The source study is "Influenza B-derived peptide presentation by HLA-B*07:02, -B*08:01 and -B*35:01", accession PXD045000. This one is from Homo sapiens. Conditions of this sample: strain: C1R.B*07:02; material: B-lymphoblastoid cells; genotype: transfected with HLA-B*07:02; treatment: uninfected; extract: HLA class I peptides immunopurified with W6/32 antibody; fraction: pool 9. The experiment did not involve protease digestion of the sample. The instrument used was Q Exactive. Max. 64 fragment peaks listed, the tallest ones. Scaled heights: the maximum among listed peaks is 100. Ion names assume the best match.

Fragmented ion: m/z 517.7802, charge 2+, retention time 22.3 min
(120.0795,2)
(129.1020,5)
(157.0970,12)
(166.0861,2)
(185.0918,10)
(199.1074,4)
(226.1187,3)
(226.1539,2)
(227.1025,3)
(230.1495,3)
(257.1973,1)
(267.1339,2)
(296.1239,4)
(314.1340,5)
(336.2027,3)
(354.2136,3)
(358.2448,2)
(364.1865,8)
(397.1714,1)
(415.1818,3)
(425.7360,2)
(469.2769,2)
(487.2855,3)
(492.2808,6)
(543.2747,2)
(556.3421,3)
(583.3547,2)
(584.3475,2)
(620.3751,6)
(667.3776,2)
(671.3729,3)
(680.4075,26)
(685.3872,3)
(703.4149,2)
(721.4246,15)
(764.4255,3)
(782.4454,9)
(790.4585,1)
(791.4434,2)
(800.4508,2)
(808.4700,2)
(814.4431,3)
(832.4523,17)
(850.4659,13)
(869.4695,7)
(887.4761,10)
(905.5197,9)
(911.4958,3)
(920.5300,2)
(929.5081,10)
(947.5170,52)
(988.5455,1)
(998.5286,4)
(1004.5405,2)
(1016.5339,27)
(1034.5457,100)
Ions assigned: 166.09 is y1 +F; 267.13 is y2 +T; 364.19 is y3 +P; 492.28 is y4 +K; 620.38 is y5 +K; 721.42 is y6 +T; 850.47 is y7 +E; 425.74 is y7^2; 947.52 is y8 +P; 185.09 is b2 +SP; 314.13 is b3 +E; 415.18 is b4 +T; 543.27 is b5 +K; 671.37 is b6 +K; 869.47 is b8 +PT; 703.41 is y6-18; 832.45 is y7-18; 929.51 is y8-18; 296.12 is b3-18; 397.17 is b4-18; 157.10 is a2; 1034.55 is prec; 199.11 is internal-PT; 226.15 is internal-KP; 227.10 is internal-PE; 230.15 is internal-TK; 257.20 is internal-KK; 358.24 is internal-TKK; 487.29 is internal-ETKK; 120.08 is immonium F
Peptide call: SPETKKPTF [99%]
Elemental formula: C47H75N11O15 | Mass error: +1.4 ppm | Bond coverage: 8 of 8 | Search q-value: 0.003 | Organism: Homo sapiens | Residues the ladder does not order: none